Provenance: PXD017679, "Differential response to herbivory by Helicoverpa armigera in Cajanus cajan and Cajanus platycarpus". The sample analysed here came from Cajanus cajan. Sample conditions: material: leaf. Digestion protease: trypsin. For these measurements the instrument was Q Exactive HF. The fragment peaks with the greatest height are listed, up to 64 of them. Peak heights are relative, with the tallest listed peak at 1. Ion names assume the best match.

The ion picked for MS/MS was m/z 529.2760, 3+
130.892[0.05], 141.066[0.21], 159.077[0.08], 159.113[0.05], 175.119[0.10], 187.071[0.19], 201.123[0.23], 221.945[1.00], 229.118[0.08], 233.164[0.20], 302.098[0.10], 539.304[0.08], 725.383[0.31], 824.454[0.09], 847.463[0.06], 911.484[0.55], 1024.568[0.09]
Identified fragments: 175.119 = y1+ +R, 539.304 = y4+ +NLH, 725.383 = y5+ +W, 824.454 = y6+ +V, 911.484 = y7+ +S, 1024.568 = y8+ +I, 187.071 = b2+ +GE, 302.098 = b3+ +D, 159.077 = a2+, 201.123 = IS internal, 229.118 = DI internal
Likeliest peptide: GEDIFISVWNLHR (99%)
Mods: none
Elemental formula: C73H108N20O20
Monoisotopic mass: 1584.8049 Da
Mass error: +0.8 ppm
Intensity explained: 55%
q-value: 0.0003
Source protein: Cytochrome P450 97B2 (KK1_030731, A0A151RYK1)
Taxon: Cajanus cajan